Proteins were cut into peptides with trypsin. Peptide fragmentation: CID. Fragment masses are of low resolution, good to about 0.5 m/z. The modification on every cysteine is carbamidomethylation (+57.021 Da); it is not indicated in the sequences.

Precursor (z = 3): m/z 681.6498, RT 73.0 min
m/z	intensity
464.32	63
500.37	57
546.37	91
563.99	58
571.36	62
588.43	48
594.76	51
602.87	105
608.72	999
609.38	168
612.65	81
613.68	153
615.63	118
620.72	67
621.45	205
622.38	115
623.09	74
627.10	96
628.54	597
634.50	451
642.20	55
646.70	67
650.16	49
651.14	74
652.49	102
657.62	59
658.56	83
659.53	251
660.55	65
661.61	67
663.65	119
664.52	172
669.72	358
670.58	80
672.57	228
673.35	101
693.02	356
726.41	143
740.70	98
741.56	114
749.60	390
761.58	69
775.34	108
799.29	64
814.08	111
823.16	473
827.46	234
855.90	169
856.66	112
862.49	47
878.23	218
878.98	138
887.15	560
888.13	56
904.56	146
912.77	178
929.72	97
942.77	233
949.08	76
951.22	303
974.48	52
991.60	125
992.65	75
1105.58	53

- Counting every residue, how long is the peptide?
  The peptide is 18 residues long.

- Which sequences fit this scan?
  AAQQFIGTHDFTGFCSQK
ID confidence: 99%

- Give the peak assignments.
  608.72 (b11^2+), 887.15 (y15^2+), 823.16 (y14^2+), 634.50 (y16^3+), 749.60 (y13^2+), 693.02 (y12^2+), 951.22 (y16^2+), 659.53 (b6 or b12^2+), 827.46 (y7), 664.52 (y11^2+), 726.41 (y6), 546.37 (b5), 949.08 (b17^2+), 761.58 (b14^2+), 974.48 (y8)

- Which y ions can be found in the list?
  y6, y7, y8, y11, y12, y13, y14, y15 and y16.

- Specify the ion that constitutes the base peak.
  That peak, m/z 608.72, is b11^2+: the first 11 residues (AAQQFIGTHDF), charge 2+.

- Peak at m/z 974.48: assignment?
  m/z 974.48, ion y8, the last 8 residues (FTGFCSQK), charge 1+.

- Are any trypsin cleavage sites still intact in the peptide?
  Zero missed sites.